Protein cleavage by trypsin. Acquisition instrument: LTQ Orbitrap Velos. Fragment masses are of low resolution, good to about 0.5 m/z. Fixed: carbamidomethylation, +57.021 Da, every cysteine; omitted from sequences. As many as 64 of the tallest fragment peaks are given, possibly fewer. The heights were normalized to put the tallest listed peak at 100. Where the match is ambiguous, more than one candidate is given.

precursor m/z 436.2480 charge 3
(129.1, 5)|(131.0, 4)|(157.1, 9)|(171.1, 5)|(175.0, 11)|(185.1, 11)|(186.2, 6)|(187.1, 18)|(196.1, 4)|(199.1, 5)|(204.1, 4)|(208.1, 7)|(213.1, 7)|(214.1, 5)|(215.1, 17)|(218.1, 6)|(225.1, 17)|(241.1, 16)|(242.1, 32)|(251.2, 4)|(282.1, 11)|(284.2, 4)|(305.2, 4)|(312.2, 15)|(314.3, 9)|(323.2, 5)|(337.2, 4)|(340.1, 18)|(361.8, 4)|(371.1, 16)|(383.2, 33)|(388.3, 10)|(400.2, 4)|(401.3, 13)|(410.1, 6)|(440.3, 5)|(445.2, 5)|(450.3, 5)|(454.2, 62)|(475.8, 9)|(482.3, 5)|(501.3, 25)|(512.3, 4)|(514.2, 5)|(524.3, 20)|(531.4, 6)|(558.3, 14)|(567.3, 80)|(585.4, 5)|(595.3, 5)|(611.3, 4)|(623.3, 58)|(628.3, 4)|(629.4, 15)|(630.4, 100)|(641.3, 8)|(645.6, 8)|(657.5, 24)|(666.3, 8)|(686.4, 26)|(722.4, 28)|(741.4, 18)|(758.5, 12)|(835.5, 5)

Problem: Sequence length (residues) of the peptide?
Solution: The peptide has 12 residues.

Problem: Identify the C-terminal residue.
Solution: Arginine (R)

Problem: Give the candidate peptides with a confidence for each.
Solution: QEVANVVIAAHR (firm)

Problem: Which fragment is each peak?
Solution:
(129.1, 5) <none>|(131.0, 4) <none>|(157.1, 9) <y1-H2O>|(171.1, 5) <none>|(175.0, 11) <y1>|(185.1, 11) <none>|(186.2, 6) <none>|(187.1, 18) <none>|(196.1, 4) <none>|(199.1, 5) <none>|(204.1, 4) <none>|(208.1, 7) <none>|(213.1, 7) <none>|(214.1, 5) <none>|(215.1, 17) <none>|(218.1, 6) <none>|(225.1, 17) <none>|(241.1, 16) <b2-NH3>|(242.1, 32) <none>|(251.2, 4) <none>|(282.1, 11) <none>|(284.2, 4) <y5++>|(305.2, 4) <none>|(312.2, 15) <y2>|(314.3, 9) <none>|(323.2, 5) <none>|(337.2, 4) <none>|(340.1, 18) <b3-NH3>|(361.8, 4) <none>|(371.1, 16) <b7++>|(383.2, 33) <y3>|(388.3, 10) <none>|(400.2, 4) <a4>|(401.3, 13) <none>|(410.1, 6) <b4-H2O>|(440.3, 5) <y8++>|(445.2, 5) <none>|(450.3, 5) <none>|(454.2, 62) <y4>|(475.8, 9) <y9++>|(482.3, 5) <none>|(501.3, 25) <none>|(512.3, 4) <none>|(514.2, 5) <a5>|(524.3, 20) <b5-H2O>|(531.4, 6) <none>|(558.3, 14) <b11-NH3++ or b11-H2O++>|(567.3, 80) <y5>|(585.4, 5) <none>|(595.3, 5) <none>|(611.3, 4) <none>|(623.3, 58) <b6-H2O>|(628.3, 4) <none>|(629.4, 15) <none>|(630.4, 100) <none>|(641.3, 8) <b6>|(645.6, 8) <none>|(657.5, 24) <none>|(666.3, 8) <y6>|(686.4, 26) <none>|(722.4, 28) <none>|(741.4, 18) <none>|(758.5, 12) <none>|(835.5, 5) <none>

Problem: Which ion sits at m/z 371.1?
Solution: The signal at m/z 371.1 is annotated b7++: the first 7 residues (QEVANVV), charge 2+.

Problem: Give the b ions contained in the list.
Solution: b6 and b7.

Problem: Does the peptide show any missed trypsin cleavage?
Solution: No, none.